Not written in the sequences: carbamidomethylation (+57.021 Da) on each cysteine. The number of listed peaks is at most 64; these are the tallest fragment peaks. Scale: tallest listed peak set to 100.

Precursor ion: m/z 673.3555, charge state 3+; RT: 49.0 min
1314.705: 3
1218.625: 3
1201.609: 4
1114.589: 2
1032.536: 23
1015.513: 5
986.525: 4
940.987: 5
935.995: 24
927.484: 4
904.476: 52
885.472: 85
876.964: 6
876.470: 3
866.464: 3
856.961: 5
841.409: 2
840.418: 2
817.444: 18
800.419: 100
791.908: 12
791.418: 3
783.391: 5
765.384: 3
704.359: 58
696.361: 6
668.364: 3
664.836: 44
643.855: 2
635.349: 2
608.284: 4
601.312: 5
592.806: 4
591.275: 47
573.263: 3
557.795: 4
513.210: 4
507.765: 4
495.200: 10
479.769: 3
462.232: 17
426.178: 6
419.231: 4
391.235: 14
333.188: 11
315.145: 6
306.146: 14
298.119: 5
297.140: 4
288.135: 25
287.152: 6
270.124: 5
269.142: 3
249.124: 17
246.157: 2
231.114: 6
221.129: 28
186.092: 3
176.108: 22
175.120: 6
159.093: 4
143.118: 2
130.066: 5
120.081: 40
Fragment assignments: 175.12 -> y1, 246.16 -> y2, 333.19 -> y3, 462.23 -> y4, 591.28 -> y5, 704.36 -> y6, 817.44 -> y7, 904.48 -> y8, 1032.54 -> y9, 1218.63 -> y10, 800.42 -> y13^2, 856.96 -> y14^2, 885.47 -> y15^2, 936.00 -> y16^2, 249.12 -> b2, 306.15 -> b3, 419.23 -> b4, 986.53 -> b8, 1114.59 -> b9, 557.80 -> b9^2, 1201.61 -> b10, 601.31 -> b10^2, 1314.71 -> b11, 573.26 -> y5-18, 1015.51 -> y9-17, 507.77 -> y9-18^2, 664.84 -> y11-18^2, 791.42 -> y13-18^2, 791.91 -> y13-17^2, 876.47 -> y15-18^2, 876.96 -> y15-17^2, 927.48 -> y16-17^2, 231.11 -> b2-18, 288.14 -> b3-18, 221.13 -> a2, 391.24 -> a4, 287.15 -> internal QW-28, 315.15 -> internal QW, 696.36 -> internal PRQWQ, 783.39 -> internal PRQWQS, 120.08 -> immonium F, 159.09 -> immonium W
Best match: FTGLPRQWQSLIEESAR - 99%
Modified residues: none
Calculated monoisotopic mass: 2017.0381 Da
Error: +3.2 ppm
Intensity explained: 88%
Backbone bonds with an ion: 14 of 16
Protein: Serine/threonine-protein kinase PAK 4 (PAK4, O96013)
Location: 32-48
Residues the ladder does not order: P5-Q7

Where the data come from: Organism of origin: Homo sapiens. Digestion: trypsin. The technique used to fragment the peptides was HCD.